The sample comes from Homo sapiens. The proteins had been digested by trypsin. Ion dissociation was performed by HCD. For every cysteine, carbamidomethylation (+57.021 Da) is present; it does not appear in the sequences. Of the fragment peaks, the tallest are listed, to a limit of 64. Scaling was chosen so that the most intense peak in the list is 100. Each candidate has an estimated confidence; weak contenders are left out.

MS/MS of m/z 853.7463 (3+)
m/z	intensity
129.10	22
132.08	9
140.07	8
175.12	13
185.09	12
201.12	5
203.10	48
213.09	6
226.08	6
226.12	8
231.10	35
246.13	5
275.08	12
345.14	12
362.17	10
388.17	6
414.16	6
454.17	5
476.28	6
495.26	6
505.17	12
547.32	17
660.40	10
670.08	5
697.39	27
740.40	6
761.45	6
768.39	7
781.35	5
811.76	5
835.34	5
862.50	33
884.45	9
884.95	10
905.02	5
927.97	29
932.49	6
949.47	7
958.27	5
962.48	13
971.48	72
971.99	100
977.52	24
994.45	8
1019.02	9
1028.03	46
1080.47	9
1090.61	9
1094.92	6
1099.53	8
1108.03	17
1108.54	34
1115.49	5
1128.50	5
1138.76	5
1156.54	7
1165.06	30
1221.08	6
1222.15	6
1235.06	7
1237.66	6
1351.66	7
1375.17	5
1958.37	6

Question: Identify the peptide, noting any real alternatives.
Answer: TENCLSSCVDRFIDTTLAITSR (prob. 0.99)

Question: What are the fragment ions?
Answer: [(971.99, "y17²⁺ isotope"), (971.48, "y17²⁺"), (203.10, "a2"), (1028.03, "y18²⁺"), (231.10, "b2"), (862.50, "y8"), (1165.06, "y20²⁺"), (927.97, "y16²⁺"), (697.39, "y12²⁺"), (977.52, "y9"), (1108.03, "y19²⁺"), (547.32, "y5"), (175.12, "y1"), (962.48, "y17-H2O²⁺"), (505.17, "b4"), (345.14, "b3"), (275.08, "internal NC"), (884.95, "y15²⁺ isotope"), (660.40, "y6"), (1019.02, "y18-H2O²⁺"), (1090.61, "y10"), (884.45, "y15²⁺"), (1099.53, "y19-NH3²⁺"), (1156.54, "y20-NH3²⁺"), (761.45, "y7"), (213.09, "b2-H2O"), (1237.66, "y11"), (476.28, "y4"), (388.17, "internal NCL"), (1221.08, "y21-NH3²⁺"), (201.12, "internal LS")]